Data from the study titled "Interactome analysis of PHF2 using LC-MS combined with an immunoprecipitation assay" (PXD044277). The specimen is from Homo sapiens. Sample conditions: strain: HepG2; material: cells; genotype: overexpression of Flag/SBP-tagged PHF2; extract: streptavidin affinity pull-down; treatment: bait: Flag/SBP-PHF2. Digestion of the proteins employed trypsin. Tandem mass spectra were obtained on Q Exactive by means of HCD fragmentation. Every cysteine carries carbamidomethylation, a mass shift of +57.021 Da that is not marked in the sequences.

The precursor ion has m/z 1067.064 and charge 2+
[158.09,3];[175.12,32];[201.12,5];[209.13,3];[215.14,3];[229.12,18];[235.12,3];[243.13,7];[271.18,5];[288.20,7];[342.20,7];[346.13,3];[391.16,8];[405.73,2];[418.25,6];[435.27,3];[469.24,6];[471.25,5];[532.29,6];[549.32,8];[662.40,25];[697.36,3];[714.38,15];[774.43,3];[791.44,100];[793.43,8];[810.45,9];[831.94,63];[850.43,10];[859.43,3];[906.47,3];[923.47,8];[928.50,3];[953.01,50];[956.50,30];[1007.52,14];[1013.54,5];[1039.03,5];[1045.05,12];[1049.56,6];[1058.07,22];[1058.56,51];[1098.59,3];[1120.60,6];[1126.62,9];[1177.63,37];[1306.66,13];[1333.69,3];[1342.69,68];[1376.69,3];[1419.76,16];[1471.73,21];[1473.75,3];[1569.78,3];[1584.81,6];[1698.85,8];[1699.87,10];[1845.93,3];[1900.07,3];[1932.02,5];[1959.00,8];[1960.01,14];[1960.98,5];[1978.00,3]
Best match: VELESRLEGLTDEINFLR, 0.99
Formula: C93H153N25O32 | Monoisotopic mass: 2132.1113 Da | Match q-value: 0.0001 | Protein: Keratin, type II cytoskeletal 8 (KRT8, P05787) | Residues whose order the peaks leave open: V1-E2, S5-R6
Peak labels:
y1 175.12
y2 288.20
y3 435.27
y4 549.32
y5 662.40
y6 791.44
y7 906.47
y8 1007.52
y9 1120.60
y10 1177.63
y11 1306.66
y12 1419.76
y14^2 831.94
y16^2 953.01
b2 229.12
b3 342.20
b4 471.25
b6 714.38
b8 956.50
b9 1013.54
b10 1126.62
b12 1342.69
b13 1471.73
b14 1584.81
b15 1698.85
b16 1845.93
b16^2 923.47
b17 1959.00
y1-17 158.09
y2-17 271.18
y3-17 418.25
y4-17 532.29
y6-17 774.43
b6-17 697.36
b7-17 810.45
a2 201.12
precursor-18^2 1058.07
precursor-17^2 1058.56
int LT 215.14
int EL 243.13
int TDE 346.13
b15 isotope 1699.87
b17 isotope 1960.01